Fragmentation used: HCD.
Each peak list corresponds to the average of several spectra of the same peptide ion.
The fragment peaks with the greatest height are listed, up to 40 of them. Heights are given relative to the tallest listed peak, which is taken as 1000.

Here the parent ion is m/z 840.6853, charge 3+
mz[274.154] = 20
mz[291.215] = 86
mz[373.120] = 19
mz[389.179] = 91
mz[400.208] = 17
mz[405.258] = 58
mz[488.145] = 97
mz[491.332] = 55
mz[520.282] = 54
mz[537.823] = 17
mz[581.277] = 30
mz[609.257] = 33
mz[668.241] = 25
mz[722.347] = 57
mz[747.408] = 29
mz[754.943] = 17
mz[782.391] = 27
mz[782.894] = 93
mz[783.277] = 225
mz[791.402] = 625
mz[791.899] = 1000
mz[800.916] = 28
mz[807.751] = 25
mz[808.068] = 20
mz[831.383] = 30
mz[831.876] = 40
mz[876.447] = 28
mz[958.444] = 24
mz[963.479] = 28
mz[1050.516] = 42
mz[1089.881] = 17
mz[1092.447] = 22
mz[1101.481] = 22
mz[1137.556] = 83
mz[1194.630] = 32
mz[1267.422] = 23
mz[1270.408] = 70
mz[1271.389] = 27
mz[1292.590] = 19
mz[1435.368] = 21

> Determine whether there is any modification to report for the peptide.
Yes, the following: an iTRAQ 4-plex tag on the N-terminus, carbamidomethylation on C1, oxidation on M2, carbamidomethylation on C7 and an iTRAQ 4-plex tag on K19.

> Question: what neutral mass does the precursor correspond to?
2519.034 Da, which is the difference m/z − 1.00728 multiplied by 3.

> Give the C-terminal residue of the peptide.
Lysine [K].

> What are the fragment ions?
[(291.22, "y1 +K(+144.10)"), (405.26, "y2 +N"), (520.28, "y3 +D"), (747.41, "y5 +NI"), (876.45, "y6 +E"), (963.48, "y7 +S"), (1050.52, "y8 +S"), (1137.56, "y9 +S"), (668.24, "b4"), (783.28, "b5 +D"), (1270.41, "b9"), (373.12, "int DPC(+57.02)"), (488.15, "int DPC(+57.02)D")]

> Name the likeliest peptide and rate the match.
(+144.10)-C(+57.02)M(+15.99)DTDPC(+57.02)DDISSSENIDNK(+144.10)
ID confidence: 99%

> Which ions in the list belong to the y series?
y1, y2, y3, y5, y6, y7, y8 and y9.

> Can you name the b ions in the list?
b4, b5 and b9.